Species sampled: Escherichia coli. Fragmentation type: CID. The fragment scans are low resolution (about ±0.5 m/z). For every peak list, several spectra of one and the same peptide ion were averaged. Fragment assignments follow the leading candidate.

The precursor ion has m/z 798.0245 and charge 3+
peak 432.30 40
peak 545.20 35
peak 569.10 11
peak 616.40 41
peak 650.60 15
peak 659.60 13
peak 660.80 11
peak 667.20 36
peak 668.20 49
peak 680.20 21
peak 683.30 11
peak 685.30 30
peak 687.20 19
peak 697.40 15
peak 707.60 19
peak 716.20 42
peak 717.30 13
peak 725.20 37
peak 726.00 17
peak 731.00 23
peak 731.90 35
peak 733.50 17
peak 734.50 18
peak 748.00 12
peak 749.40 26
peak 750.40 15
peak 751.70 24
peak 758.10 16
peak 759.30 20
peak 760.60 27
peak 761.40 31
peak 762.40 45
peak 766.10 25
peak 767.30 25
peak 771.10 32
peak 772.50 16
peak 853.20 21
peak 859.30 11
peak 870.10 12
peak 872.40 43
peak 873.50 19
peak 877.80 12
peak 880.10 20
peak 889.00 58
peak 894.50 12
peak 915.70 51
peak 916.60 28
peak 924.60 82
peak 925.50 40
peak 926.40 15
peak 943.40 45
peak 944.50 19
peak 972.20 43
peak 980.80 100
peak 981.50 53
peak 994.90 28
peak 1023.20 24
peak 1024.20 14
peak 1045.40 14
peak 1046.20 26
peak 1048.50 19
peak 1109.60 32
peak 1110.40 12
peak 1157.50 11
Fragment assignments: y3 +EQR = 432.30; y4 +I = 545.20; y5 +A = 616.40; y6 +A = 687.20; y8 +AN = 872.40; y9 +A = 943.40; y11 +TI = 1157.50; b12^2 = 725.20; b15^2 +AAN = 853.20; b16^2 +A = 889.00; b17^2 +A = 924.60; b18^2 +I = 980.80; b19^2 +E = 1045.40; b20^2 +Q = 1109.60; y8 isotope = 873.50; y9 isotope = 944.50
Proposed peptide: C[+57.0215]HC[+57.0215]GNFGC[+57.0215]LETIAANAAIEQR
Probability correct: 90%
Alternatives: none in contention
Mods: carbamidomethylation on C1, carbamidomethylation on C3 and carbamidomethylation on C8 | Molecular formula: C97H154N32O33S3 | Monoisotopic mass: 2391.0518 Da | Share of listed intensity explained: 35% | Bond coverage: 9 of 20 | Protein's organism: Escherichia coli | Residues whose order the peaks leave open: C1-E10, T11-I12, A14-N15